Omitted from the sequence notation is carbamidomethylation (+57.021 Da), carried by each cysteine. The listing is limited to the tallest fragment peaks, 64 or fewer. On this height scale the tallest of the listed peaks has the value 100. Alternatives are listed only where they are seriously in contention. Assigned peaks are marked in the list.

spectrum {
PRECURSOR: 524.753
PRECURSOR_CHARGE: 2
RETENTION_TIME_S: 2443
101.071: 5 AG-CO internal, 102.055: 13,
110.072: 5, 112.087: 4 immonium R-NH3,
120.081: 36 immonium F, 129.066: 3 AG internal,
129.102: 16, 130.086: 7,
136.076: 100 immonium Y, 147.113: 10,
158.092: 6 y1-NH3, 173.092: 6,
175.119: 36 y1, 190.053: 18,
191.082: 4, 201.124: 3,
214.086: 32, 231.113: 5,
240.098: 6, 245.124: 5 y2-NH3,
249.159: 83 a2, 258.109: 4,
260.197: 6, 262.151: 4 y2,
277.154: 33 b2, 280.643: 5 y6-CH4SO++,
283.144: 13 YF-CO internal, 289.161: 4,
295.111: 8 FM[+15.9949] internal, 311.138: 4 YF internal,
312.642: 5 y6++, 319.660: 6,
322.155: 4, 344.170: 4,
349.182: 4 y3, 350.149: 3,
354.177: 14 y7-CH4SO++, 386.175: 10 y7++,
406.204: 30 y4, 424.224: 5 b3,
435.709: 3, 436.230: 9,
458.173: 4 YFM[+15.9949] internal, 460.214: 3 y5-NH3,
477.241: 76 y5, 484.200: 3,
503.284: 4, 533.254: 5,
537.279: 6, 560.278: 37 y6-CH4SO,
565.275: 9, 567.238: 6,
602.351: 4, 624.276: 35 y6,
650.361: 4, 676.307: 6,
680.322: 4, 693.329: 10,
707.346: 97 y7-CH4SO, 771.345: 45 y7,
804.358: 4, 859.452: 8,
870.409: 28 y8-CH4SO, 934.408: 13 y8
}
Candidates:
1. IYFM[+15.9949]AGSSR with an M+1 precursor (good, 90%)
Elemental formula: C46H70N12O14S; Measured neutral mass: 1047.491 Da (M+1 peak)

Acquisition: The sample analysed here came from Homo sapiens. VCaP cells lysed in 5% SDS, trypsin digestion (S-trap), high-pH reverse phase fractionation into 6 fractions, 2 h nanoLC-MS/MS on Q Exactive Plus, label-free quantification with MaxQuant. The sample: strain: VCaP; material: prostate cancer cell line. Protease used: trypsin. The mass spectrometer used was Q Exactive Plus, with HCD as the fragmentation method.